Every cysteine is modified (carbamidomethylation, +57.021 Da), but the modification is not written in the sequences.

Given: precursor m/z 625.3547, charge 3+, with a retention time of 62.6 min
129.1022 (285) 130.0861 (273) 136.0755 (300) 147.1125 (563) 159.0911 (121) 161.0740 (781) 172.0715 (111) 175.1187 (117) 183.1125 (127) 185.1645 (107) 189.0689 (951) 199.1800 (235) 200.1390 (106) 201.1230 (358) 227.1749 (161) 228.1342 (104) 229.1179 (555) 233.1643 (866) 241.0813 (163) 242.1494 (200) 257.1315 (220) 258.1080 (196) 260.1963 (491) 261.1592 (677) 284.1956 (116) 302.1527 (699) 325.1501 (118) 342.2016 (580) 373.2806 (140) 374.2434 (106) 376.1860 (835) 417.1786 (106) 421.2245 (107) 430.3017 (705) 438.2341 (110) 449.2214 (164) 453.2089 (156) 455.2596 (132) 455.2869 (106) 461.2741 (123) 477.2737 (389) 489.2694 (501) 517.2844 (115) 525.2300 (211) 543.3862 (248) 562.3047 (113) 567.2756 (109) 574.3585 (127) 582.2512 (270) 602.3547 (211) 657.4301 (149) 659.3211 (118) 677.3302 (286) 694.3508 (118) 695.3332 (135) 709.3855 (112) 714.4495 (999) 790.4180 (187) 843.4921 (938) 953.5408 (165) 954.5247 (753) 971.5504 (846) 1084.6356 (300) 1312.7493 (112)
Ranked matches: {"GMLFLDLIQEGNLGLIK": "firm"}
Mass error: +2.1 ppm
Share of listed intensity explained: 83%
Cleavages seen: 15 of 16
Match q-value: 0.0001
Residues the ladder does not order: G1-M2
Fragment annotation: 129.10 y1-H2O | 130.09 y1-NH3 | 147.11 y1 | 161.07 a2 | 172.07 int(GN) | 189.07 b2 | 199.18 int(LI-CO) | 200.14 int(NL-CO) | 201.12 int(LD-CO) | 227.17 int(LI) | 228.13 int(NL) | 229.12 int(LD) | 233.16 int(LF-CO) | 242.15 int(IQ) | 258.11 int(QE) | 260.20 y2 | 261.16 int(LF) | 284.20 int(LGL) | 302.15 b3 | 342.20 int(LDL) | 373.28 y3 | 374.24 int(LFL) | 376.19 int(FLD) | 421.22 a4 | 430.30 y4 | 449.22 b4 | 455.29 int(LDLI) | 477.27 y9-H2O 2+ | 489.27 int(LFLD) | 543.39 y5 | 562.30 b5 | 657.43 y6 | 659.32 b6-H2O | 677.33 b6 | 714.45 y7 | 790.42 b7 | 843.49 y8 | 953.54 y9-H2O | 954.52 y9-NH3 | 971.55 y9 | 1084.64 y10 | 1312.75 y12

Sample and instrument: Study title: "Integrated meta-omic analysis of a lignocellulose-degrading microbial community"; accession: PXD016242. Conditions of this sample: organism: SEM1b microbial consortium (Ruminiclostridium thermocellum, Coprothermobacter proteolyticus, Methanothermobacter thermautotrophicus and others); material: cells from culture; medium: spruce cellulose medium; time: 18 h. For digestion, trypsin was used. Acquisition details: instrument Q Exactive, fragmentation HCD.